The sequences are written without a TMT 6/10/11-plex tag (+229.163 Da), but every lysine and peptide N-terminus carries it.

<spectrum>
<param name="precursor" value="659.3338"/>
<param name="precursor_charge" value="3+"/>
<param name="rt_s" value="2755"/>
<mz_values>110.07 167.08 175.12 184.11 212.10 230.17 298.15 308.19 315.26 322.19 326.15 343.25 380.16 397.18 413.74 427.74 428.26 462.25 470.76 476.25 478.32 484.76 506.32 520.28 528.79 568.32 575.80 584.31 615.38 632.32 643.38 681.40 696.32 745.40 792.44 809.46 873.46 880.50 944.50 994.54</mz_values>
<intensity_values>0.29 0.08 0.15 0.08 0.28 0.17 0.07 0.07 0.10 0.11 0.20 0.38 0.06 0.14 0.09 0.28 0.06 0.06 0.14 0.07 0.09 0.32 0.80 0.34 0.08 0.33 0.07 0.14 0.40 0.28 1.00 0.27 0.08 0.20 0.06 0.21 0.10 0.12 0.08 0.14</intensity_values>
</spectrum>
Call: LYHPNNAQLGM(+15.99)AVM(+15.99)R, 99%
Elemental formula: C82[13C]4H139N24[15N]O24S2 | Calculated monoisotopic mass: 1974.9971 Da | Share of listed intensity explained: 78% | Cleavages seen: 9 of 14 | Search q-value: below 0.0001 | Protein: [histone H3]-lysine(4) N-trimethyltransferase (SMYD1, A0A3Q2I5T8) | Protein positions: 445-459 | Organism: Equus caballus | Order not shown by the fragments: P4-N5, G10-M14
Labelled peaks: 175.12 (y1), 696.32 (y6), 343.25 (b1), 506.32 (b2), 643.38 (b3), 322.19 (b3++), 427.74 (b5++), 484.76 (b6++), 520.28 (b7++), 584.31 (b8++), 428.26 (y4-CH4SO), 632.32 (y6-CH4SO), 745.40 (y7-CH4SO), 873.46 (y8-CH4SO), 944.50 (y9-CH4SO), 476.25 (b6-NH3++), 575.80 (b8-NH3++), 315.26 (a1), 478.32 (a2), 615.38 (a3), 184.11 (internal PN-CO), 212.10 (internal PN), 326.15 (internal PNN), 397.18 (internal PNNA), 110.07 (immonium H), 230.17 (tag ion)

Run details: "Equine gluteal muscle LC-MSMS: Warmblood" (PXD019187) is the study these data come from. The material is from Equus caballus. Recorded for this sample: strain: Warmblood; material: gluteus medius muscle; mixed groups: myofibrillar myopathy and control horses in one TMT10 set; extract: RIPA buffer protein extract, tryptic peptides. The peptides result from digestion with trypsin. MS used: Q Exactive HF.